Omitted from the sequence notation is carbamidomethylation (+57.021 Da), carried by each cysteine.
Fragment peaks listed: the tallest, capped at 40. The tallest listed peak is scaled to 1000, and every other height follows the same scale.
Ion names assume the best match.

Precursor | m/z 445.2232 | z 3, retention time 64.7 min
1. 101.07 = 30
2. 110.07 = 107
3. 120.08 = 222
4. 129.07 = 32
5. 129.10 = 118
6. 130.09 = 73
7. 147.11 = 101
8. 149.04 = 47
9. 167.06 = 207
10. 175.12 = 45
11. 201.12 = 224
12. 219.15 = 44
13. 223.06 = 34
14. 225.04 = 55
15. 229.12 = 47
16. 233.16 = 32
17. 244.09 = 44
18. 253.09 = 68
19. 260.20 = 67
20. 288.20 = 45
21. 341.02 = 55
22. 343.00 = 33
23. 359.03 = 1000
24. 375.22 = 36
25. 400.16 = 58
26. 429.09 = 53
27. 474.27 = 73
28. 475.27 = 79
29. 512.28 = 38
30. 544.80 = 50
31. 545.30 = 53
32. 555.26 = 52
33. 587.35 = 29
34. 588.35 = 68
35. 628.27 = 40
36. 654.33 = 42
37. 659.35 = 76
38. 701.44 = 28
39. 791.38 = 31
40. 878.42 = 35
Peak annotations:
147.11: y1 +K
555.26: y4 +FCT
654.33: y5 +V
791.38: y6 +H
878.42: y7 +S
130.09: y1-NH3
129.10: a2
244.09: int. GAD
110.07: H immonium
120.08: F immonium
Best match: VGADLSHVFCTK (confidence 0.90)
Calculated monoisotopic mass: 1332.6496 Da
Mass error: -1.4 ppm
Matched intensity: 23%
Protein: ATP-dependent (S)-NAD(P)H-hydrate dehydratase (naxd, A0A8P4G1N8)
Measured neutral mass: 1332.648 Da

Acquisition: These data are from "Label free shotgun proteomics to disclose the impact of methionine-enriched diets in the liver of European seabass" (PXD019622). The origin of the sample is Dicentrarchus labrax. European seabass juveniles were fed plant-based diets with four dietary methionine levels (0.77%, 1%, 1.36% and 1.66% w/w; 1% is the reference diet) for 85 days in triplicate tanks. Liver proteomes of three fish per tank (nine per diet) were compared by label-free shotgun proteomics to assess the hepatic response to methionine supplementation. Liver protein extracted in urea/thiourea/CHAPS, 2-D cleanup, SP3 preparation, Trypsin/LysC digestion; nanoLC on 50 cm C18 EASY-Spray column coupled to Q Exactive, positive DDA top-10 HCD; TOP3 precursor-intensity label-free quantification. Sample conditions: material: liver; time: 85 days of feeding. Peptides were produced with trypsin as the protease. Run on Q Exactive.